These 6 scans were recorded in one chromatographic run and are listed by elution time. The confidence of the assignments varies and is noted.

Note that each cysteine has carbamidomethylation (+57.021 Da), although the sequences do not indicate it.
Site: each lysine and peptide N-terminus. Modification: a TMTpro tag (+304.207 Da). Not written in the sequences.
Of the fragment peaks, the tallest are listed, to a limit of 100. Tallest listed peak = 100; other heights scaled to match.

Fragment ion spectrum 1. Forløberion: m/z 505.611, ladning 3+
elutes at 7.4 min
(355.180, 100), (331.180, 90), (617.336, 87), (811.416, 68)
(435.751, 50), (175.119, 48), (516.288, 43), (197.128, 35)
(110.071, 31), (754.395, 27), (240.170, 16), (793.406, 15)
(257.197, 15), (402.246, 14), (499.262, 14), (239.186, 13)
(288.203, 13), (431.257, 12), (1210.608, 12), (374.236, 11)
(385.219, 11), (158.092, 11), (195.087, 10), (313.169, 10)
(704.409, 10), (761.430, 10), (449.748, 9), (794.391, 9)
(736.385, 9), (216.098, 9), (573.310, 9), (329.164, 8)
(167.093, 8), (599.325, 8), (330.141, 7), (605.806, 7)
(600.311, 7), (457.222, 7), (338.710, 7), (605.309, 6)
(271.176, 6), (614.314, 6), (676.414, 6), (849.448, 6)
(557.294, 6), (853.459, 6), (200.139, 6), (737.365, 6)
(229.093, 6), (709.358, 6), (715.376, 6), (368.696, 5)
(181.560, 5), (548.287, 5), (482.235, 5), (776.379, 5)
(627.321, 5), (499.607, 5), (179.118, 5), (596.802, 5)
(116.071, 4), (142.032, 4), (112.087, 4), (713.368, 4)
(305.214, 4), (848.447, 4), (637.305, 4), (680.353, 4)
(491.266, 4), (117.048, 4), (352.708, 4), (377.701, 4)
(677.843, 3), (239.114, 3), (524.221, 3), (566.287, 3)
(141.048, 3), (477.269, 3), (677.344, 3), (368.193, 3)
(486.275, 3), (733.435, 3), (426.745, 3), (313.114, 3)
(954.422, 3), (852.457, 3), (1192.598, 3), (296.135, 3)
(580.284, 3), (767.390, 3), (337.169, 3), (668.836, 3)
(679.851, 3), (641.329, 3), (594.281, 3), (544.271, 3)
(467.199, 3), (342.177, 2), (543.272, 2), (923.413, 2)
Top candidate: VHYGHSNQLR
Confidence: 60%
Not ruled out: VHYGHSQNLR (35%)
These differ by one swap of neighbours.
What each peak is (top candidate):
y5: 617.336
y7: 811.416
y1: 175.119
imm. H: 110.071
y6: 754.395
y7-H2O: 793.406
y2: 288.203
y1-NH3: 158.092
b3: 704.409
b4: 761.430
b5^2: 449.748
y7-NH3: 794.391
y6-H2O: 736.385
y5-H2O: 599.325
int. SNQ: 330.141
b8-NH3^2: 605.806
y5-NH3: 600.311
b8-H2O^2: 605.309
b2^2: 271.176
b8^2: 614.314
a3: 676.414
y6-NH3: 737.365
y6-H2O^2: 368.696
prec-H2O^3: 499.607
imm. R-NH3: 112.087
intact tag: 305.214
b3^2: 352.708
y6^2: 377.701
a4: 733.435
int. HSNQ: 467.199

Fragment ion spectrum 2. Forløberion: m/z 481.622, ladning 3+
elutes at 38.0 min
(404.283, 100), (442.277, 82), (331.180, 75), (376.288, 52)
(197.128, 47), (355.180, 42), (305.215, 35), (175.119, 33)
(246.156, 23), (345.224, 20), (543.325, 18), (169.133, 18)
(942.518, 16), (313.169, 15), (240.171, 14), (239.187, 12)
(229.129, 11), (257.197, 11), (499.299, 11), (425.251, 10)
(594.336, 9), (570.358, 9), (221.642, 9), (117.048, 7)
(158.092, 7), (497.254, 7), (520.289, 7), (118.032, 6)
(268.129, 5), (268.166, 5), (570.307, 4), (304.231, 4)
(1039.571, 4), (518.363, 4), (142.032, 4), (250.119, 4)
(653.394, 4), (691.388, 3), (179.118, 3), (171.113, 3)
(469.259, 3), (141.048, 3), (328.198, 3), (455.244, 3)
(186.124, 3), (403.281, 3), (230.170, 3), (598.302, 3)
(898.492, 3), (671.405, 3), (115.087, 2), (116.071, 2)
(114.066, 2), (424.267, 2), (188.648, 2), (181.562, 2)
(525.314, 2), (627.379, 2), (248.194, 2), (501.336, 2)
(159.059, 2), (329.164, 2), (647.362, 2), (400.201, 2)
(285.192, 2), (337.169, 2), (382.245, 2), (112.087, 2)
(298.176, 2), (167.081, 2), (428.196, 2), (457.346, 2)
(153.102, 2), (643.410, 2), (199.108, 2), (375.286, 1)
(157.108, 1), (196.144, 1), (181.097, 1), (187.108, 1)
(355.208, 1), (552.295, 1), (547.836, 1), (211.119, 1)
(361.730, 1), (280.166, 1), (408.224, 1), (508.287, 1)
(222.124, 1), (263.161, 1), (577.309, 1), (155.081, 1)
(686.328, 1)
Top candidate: not identified

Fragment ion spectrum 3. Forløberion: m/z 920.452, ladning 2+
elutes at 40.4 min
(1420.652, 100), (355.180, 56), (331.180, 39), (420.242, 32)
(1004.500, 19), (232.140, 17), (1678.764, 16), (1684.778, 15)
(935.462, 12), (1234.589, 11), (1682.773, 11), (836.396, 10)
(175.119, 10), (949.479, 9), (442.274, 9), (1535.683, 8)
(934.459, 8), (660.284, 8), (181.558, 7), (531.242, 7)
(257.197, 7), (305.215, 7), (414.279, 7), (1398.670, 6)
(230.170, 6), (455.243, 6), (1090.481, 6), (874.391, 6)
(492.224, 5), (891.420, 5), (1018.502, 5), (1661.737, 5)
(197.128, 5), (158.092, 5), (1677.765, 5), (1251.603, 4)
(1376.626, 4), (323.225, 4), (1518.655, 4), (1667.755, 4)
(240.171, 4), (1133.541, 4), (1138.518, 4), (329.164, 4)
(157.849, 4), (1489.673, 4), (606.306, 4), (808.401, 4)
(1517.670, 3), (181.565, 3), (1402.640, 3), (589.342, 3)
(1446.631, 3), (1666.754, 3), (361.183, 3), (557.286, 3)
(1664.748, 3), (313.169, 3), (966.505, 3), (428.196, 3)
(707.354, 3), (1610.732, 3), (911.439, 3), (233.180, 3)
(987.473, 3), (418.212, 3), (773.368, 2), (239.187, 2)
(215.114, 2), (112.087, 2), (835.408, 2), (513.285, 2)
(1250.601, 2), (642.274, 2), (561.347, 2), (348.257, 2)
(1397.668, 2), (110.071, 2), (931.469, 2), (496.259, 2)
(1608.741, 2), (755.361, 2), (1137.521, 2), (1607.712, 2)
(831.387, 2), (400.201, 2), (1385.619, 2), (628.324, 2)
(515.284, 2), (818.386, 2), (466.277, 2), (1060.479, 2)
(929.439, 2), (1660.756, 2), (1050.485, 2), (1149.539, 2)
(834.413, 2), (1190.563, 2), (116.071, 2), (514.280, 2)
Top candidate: DGETSLVTGEADEGR
Confidence: 90%
Not ruled out: nothing close
Residues the ladder does not order: G2-E3, S5-D12
What each peak is:
y14: 1420.652
b1: 420.242
y2: 232.140
y12: 1234.589
y1: 175.119
intact tag: 305.215
y1-NH3: 158.092
y11: 1133.541
b3: 606.306
y14-H2O: 1402.640
y3: 361.183
b4: 707.354
prec-H2O^2: 911.439
y2-NH3: 215.114
imm. R-NH3: 112.087
b13: 1608.741

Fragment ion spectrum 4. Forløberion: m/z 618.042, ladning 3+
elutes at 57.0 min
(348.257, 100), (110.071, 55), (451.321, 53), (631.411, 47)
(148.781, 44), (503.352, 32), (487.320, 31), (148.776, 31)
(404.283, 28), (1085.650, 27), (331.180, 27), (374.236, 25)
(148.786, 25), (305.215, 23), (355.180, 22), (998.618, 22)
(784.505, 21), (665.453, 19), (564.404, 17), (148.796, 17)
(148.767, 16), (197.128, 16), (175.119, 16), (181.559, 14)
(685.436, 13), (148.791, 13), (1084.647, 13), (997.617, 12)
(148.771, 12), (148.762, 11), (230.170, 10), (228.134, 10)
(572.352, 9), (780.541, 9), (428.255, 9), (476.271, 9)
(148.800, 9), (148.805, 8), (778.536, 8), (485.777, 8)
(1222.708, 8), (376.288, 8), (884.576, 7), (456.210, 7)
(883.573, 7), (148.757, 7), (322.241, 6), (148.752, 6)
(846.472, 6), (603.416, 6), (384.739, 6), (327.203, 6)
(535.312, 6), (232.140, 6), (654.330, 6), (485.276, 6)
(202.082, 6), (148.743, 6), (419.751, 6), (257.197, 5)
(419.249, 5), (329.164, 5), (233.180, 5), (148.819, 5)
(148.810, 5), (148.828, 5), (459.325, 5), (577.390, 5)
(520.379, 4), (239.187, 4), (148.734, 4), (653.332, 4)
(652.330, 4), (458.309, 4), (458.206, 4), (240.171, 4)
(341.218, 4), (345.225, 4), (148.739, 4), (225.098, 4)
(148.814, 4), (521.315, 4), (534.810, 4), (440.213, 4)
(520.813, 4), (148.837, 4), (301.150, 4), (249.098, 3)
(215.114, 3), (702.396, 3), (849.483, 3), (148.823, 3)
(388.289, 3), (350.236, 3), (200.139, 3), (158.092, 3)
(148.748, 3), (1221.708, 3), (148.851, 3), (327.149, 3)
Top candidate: VVQHSNVVINLIGR
Confidence: 99%
Not ruled out: nothing close
Residues the ladder does not order: none
What each peak is:
imm. H: 110.071
b3: 631.411
b2: 503.352
b1: 404.283
intact tag: 305.215
y7: 784.505
y1: 175.119
y6: 685.436
y10: 1084.647
y9: 997.617
y5: 572.352
b5^2: 428.255
b6-H2O^2: 476.271
a1: 376.288
y8 M+1: 884.576
y8: 883.573
a3: 603.416
b4^2: 384.739
int. VIN: 327.203
y2: 232.140
b6^2: 485.276
b5-H2O^2 M+1: 419.751
b5-H2O^2: 419.249
y4: 458.309
int. INL: 341.218
y3: 345.225
b7^2: 534.810
int. SNV: 301.150
y2-NH3: 215.114
y1-NH3: 158.092
y11: 1221.708

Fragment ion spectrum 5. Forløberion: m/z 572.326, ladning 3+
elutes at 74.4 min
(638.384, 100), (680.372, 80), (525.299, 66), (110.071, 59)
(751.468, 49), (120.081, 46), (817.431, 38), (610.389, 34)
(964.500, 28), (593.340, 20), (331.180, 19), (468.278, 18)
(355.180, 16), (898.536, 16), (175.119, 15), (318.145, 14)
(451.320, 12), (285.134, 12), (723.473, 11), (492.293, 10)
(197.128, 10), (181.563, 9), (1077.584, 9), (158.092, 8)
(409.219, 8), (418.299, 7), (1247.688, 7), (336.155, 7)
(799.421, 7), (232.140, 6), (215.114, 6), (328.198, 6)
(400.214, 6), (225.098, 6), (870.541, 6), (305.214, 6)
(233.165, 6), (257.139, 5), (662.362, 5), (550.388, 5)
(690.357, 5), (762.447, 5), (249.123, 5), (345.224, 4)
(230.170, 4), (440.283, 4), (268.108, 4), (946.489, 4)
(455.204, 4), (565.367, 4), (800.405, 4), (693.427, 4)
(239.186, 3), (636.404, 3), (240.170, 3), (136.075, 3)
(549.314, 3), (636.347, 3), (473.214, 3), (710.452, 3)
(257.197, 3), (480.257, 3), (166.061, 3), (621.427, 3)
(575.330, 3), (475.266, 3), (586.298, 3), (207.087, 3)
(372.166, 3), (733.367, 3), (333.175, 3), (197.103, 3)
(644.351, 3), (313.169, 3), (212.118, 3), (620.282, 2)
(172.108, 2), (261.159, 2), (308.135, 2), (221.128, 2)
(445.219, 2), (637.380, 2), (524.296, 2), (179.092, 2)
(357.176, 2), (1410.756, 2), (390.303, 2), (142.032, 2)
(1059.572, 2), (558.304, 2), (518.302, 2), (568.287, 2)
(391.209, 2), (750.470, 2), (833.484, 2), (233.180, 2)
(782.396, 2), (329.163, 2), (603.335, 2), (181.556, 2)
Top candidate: YGLIFHSTFIGR
Confidence: 99%
Not ruled out: nothing close
Residues the ladder does not order: none
What each peak is:
b3: 638.384
y6: 680.372
b2: 525.299
imm. H: 110.071
b4: 751.468
imm. F: 120.081
y7: 817.431
a3: 610.389
y8: 964.500
y5: 593.340
b1: 468.278
b5: 898.536
y1: 175.119
int. STF-H2O: 318.145
int. FH: 285.134
a4: 723.473
y4: 492.293
y9: 1077.584
y1-NH3: 158.092
y7^2: 409.219
y11: 1247.688
int. STF: 336.155
y7-H2O: 799.421
y2: 232.140
y2-NH3: 215.114
y3-NH3: 328.198
y7-H2O^2: 400.214
int. HS: 225.098
a5: 870.541
intact tag: 305.214
int. IF-CO: 233.165
int. FH-CO: 257.139
y6-H2O: 662.362
int. TF: 249.123
y3: 345.224
a1: 440.283
y8-H2O: 946.489
y7-NH3: 800.405
imm. Y: 136.075
int. FHST: 473.214
y5-H2O: 575.330
y4-NH3: 475.266
int. HS-H2O: 207.087
int. FHS: 372.166
int. HS-CO: 197.103
int. IF: 261.159
int. TF-CO: 221.128
y9-H2O: 1059.572
b6^2: 518.302
b8-H2O^2: 603.335

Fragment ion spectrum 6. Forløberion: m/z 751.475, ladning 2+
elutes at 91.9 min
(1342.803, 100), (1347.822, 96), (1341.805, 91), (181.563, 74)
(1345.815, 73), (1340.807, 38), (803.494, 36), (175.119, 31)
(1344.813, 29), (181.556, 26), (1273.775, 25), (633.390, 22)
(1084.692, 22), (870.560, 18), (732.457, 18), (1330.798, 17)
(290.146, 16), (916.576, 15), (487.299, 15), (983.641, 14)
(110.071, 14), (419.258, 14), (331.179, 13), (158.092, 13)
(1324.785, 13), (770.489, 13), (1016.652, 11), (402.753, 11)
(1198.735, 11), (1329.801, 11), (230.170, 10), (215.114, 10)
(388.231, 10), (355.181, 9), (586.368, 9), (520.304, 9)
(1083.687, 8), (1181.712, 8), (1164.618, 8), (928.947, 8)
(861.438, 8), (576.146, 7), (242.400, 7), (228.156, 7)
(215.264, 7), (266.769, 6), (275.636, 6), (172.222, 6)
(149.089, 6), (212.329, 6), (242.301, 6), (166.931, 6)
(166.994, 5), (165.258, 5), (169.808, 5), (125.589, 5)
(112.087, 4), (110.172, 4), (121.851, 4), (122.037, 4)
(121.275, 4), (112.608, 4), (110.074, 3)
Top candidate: NTLVAIVVGVGR
Confidence: 99%
Not ruled out: nothing close
Residues the ladder does not order: G9-G11
What each peak is:
b5: 803.494
y1: 175.119
b3: 633.390
b4: 732.457
b6: 916.576
y5: 487.299
b1: 419.258
y1-NH3: 158.092
y8: 770.489
y2-NH3: 215.114
y4: 388.231
y6: 586.368
b2: 520.304
y11: 1083.687
imm. R-NH3: 112.087

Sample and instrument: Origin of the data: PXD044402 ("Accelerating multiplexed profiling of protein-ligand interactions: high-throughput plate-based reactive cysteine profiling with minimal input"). The material is from Homo sapiens. Sample conditions: strain: HEK293T; material: cell lysate; extract: DBIA-labelled cysteine peptides, streptavidin enrichment. For digestion, trypsin was used. Acquisition: HCD on Orbitrap Eclipse.